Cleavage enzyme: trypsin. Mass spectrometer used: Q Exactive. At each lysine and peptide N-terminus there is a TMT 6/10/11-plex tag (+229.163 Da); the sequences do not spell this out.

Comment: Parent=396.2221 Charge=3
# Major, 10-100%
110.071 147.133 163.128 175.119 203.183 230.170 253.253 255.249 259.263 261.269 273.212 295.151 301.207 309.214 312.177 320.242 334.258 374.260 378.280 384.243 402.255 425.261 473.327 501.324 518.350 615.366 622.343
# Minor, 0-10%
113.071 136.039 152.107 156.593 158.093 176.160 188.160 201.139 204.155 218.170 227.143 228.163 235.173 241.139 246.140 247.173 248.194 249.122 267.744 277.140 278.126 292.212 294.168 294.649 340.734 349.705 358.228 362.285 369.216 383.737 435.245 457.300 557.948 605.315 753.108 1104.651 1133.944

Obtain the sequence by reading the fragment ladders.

Precursor m/z 396.2221, charge 3+, neutral mass 1185.644 Da.

With water plus a proton (19.018) as the starting point, the y ladder from the C-terminus reads:
y1 175.119: +156.101 = R
y2 312.177: +137.058 = H
y3 425.261: +113.084 = L/I
Subtract the last y ion from the whole peptide (MH+): 761.39 = a gap that this step does not resolve

Starting from a proton (1.007), the b series reads from the N-terminus:
b1 301.207: +300.200 = A with the terminal +229.16
b2 402.255: +101.048 = T
b3 501.324: +99.069 = V
b4 615.366: +114.042 = N

From b 615.366, y 425.261 and the neutral mass: 147.03 = M(+15.99)

The match is ATVNM(+15.99)LHR (calculated mass 1185.649 Da). The ladders do not distinguish L from I.

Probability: 99%
Annotated peaks:
- imm H, 110.071
- y2++, 156.593
- y1-NH3+, 158.093
- y1+, 175.119
- cleaved tag, 230.170
- a1+, 273.212
- y2-H2O+, 294.168
- y2-NH3+, 295.151
- b1+, 301.207
- y2+, 312.177
- a2+, 374.260
- b2-H2O+, 384.243
- b2+, 402.255
- y3+, 425.261
- a3+, 473.327
- b3+, 501.324
- b4+, 615.366
- y5-CH4SO+, 622.343